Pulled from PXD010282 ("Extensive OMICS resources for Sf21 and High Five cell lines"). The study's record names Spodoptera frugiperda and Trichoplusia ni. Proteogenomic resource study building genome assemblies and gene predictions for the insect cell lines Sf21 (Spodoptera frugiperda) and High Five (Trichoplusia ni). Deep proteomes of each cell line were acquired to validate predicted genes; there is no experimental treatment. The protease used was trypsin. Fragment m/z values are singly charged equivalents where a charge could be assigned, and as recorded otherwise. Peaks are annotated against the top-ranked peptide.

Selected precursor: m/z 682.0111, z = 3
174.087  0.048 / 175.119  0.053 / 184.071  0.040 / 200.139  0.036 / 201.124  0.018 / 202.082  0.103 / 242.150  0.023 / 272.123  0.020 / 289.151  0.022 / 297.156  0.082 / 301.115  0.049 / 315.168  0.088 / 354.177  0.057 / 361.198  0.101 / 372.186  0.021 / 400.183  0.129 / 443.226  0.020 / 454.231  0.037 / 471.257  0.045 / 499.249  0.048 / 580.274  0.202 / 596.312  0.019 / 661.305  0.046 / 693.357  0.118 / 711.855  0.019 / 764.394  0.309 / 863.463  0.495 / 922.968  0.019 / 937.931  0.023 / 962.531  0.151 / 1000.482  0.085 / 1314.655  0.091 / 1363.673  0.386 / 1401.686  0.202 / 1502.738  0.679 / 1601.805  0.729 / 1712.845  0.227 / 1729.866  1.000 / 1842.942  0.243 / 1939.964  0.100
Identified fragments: 175.119: y1, 361.198: y2, 661.305: y6, 1000.482: y9, 1314.655: y12, 1401.686: y13, 1502.738: y14, 1601.805: y15, 1729.866: y16, 1842.942: y17, 202.082: b2, 315.168: b3, 443.226: b4, 1712.845: y16-NH3, 184.071: b2-H2O, 297.156: b3-H2O, 174.087: a2, 201.124: int SI, 242.150: int IQ, 301.115: int EGGG, 454.231: int PLEGG
Peptide matches:
* NSIQVTSGTRPLEGGGEWR, probability 0.99
Molecular formula: C86H138N28O30; Precursor mass error: -0.9 ppm; Cleavages seen: 10 of 18; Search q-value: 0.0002; Source protein: Protein HID1 (LOC113501736, A0A7E5WF06); Protein positions: 699-717; Organism: Trichoplusia ni